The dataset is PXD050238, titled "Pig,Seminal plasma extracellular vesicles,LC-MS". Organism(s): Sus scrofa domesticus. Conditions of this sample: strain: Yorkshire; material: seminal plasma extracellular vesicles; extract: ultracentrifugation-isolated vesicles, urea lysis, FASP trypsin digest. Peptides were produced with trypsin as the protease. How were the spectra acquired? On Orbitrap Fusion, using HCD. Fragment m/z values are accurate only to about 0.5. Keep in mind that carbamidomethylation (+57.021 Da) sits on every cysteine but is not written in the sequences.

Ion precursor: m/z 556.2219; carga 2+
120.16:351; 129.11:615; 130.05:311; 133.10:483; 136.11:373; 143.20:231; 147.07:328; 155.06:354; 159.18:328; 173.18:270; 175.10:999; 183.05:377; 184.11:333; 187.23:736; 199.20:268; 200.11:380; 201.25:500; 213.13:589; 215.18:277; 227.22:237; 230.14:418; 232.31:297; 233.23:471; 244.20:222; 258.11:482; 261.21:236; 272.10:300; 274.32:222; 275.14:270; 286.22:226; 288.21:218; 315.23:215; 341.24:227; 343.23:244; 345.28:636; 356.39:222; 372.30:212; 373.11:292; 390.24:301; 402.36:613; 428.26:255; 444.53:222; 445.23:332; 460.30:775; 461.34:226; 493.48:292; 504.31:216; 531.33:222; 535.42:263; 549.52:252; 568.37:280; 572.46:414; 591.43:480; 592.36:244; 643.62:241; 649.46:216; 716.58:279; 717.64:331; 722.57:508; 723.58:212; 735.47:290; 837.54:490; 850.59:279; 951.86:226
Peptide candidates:
1. CNDMMN(+0.98)LGR | confident
PTMs: deamidation on N6 | Mass error: +3.2 ppm | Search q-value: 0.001 | Residues whose order the peaks leave open: C1-N2
Labelled peaks: {"a_1": 133.10, "y_1": 175.10, "y_2-NH3": 215.18, "y_2": 232.31, "b_2-NH3": 258.11, "b_2": 275.14, "y_3": 345.28, "b_3-H2O": 372.30, "b_3-NH3": 373.11, "b_3": 390.24, "y_4": 460.30, "y_4 iso1": 461.34, "b_4-NH3": 504.31, "y_5": 591.43, "y_5 iso1": 592.36, "y_6": 722.57, "y_6 iso1": 723.58, "y_7": 837.54}